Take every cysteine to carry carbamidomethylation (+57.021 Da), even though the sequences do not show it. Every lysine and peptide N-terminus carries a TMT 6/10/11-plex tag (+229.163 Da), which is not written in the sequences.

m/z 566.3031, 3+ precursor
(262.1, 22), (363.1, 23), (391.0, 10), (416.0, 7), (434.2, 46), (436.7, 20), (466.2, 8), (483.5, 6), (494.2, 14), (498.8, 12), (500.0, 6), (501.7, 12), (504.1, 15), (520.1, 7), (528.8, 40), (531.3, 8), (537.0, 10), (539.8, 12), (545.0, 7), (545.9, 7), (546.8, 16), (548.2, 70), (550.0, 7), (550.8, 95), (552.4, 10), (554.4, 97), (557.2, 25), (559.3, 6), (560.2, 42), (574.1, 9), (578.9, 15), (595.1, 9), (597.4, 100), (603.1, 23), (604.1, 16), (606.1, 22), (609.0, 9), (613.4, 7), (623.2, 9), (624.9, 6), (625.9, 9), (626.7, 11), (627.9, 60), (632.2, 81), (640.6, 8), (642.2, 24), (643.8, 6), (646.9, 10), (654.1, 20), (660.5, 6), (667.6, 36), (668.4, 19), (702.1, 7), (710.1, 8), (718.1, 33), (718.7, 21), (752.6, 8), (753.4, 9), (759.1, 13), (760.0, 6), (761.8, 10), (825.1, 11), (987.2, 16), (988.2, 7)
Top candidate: AITEDLDLYATSR
Estimated confidence: near certain
Modifications: only the fixed ones
Formula: C71[13C]4H122N17[15N]O26
Theoretical neutral mass: 1695.8882 Da
Intensity explained: 41%
Bond coverage: 8 of 12
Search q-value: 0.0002
Source protein: Calcium uptake protein 3, mitochondrial (Micu3, Q9CTY5)
Residues: 126-138
Neutral mass: 1695.887 Da
Peak annotations:
  262.1 y2
  363.1 y3
  434.2 y4
  436.7 b6(2+)
  494.2 b7(2+)
  550.8 b8(2+)
  560.2 precursor-H2O(3+)
  597.4 y5
  632.2 b9(2+)
  642.2 y11(2+)
  667.6 b10(2+)
  718.1 b11(2+)
  761.8 b12(2+)

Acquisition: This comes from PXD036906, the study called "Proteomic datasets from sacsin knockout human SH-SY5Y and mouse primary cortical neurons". organism=Mus musculus. Proteins were subjected to digestion with trypsin. Method used for fragmentation: CID. Fragment m/z values are accurate only to about 0.5.